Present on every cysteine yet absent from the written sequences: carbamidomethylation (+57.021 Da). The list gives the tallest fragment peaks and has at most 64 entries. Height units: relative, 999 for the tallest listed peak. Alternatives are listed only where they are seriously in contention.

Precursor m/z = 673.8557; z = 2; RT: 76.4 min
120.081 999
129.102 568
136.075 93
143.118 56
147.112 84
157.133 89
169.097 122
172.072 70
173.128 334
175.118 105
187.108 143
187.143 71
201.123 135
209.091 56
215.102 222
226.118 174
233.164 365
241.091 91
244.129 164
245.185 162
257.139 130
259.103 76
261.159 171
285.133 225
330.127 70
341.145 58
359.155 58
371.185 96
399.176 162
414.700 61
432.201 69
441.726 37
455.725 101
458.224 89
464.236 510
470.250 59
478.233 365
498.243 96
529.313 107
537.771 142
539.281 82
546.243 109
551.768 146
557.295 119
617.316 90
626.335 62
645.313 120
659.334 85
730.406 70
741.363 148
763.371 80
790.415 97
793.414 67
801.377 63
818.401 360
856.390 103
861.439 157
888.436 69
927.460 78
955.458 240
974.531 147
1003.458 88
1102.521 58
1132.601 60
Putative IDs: {"VDDKVNFHFIL": "very strong"}
Calculated monoisotopic mass: 1345.7030 Da
Precursor error: -4.6 ppm
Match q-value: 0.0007
Precursor neutral mass: 1345.697 Da
Peak assignments:
- 245.19: y2
- 529.31: y4
- 790.42: y6
- 1132.60: y9
- 215.10: b2
- 330.13: b3
- 458.22: b4
- 557.30: b5
- 818.40: b7
- 955.46: b8
- 478.23: b8++
- 1102.52: b9
- 551.77: b9++
- 539.28: b5-H2O
- 801.38: b7-NH3
- 187.11: a2
- 927.46: a8
- 359.16: int. DDK
- 399.18: int. NFH
- 432.20: int. FHF
- 498.24: int. VNFH
- 546.24: int. NFHF
- 120.08: Imm-F

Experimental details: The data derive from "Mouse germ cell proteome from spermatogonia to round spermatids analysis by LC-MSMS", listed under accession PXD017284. The sample was sourced from Mus musculus. Sample conditions: material: male germ cells; fraction: fraction 3. The protease here was trypsin. Note that the data were acquired on Q Exactive HF with HCD fragmentation.